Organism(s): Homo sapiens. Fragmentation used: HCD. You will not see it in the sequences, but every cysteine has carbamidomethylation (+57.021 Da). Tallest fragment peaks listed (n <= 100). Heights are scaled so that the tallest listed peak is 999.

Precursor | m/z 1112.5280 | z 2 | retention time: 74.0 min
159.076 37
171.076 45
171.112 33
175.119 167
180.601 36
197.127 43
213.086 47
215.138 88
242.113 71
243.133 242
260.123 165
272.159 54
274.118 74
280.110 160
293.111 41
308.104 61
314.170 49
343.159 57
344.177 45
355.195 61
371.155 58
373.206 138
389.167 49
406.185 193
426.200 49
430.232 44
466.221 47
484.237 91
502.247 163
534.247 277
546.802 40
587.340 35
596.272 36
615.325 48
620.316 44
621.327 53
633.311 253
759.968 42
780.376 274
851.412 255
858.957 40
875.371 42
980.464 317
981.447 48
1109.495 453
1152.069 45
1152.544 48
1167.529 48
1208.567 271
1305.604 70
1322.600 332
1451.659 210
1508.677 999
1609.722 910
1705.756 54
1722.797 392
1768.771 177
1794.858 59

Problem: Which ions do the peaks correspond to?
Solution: 175.119 y1, 406.185 y3, 534.247 y4, 633.311 y5, 780.376 y6, 851.412 y7, 980.464 y8, 1109.495 y9, 1208.567 y10, 1322.600 y11, 1451.659 y12, 1508.677 y13, 1609.722 y14, 1722.797 y15, 243.133 b2, 344.177 b3, 502.247 b5, 615.325 b6, 389.167 y3-17, 596.272 y10-17^2+, 1305.604 y11-17, 1705.756 y15-17, 484.237 b5-18, 215.138 a2, 587.340 a6, 159.076 int SA, 242.113 int TSA-18, 260.123 int TSA, 272.159 int SAL, 343.159 int ENV, 373.206 int TSAL

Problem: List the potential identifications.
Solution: {"LETSALTGENVEEAFVQCAR": "almost certain"}

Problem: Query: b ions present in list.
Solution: b2, b3, b5 and b6.

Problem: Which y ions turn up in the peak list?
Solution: y1, y3, y4, y5, y6, y7, y8, y9, y10, y11, y12, y13, y14 and y15.